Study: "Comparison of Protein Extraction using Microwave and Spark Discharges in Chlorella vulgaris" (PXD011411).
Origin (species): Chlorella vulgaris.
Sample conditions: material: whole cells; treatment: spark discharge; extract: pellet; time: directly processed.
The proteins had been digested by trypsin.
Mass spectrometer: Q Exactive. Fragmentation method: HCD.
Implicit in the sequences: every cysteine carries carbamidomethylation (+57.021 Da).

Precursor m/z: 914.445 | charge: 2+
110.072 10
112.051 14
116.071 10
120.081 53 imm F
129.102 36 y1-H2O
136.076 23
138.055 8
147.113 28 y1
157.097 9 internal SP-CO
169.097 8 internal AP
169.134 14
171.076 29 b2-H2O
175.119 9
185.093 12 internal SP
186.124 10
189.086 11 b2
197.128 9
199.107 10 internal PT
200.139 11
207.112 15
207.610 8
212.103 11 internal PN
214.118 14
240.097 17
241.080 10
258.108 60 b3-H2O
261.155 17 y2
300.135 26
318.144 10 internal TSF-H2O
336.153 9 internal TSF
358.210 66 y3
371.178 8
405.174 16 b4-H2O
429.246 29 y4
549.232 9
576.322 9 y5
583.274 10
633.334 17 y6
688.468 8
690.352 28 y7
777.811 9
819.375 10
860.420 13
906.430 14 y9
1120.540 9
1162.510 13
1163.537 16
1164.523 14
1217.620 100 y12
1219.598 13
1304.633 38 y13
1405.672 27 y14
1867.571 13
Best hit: STSFTSPTLSEGGFAPNK (prob. 0.99)
Modifications: none
Molecular formula: C80H122N20O29
Bonds covered: 12 of 17
Protein match: PsbP C-terminal domain-containing protein (D9Q98_003781, A0A9D4YXG9)
Residues: 152-169
Species: Chlorella vulgaris
Measured neutral mass: 1826.875 Da
Specificity: one end was not made by the enzyme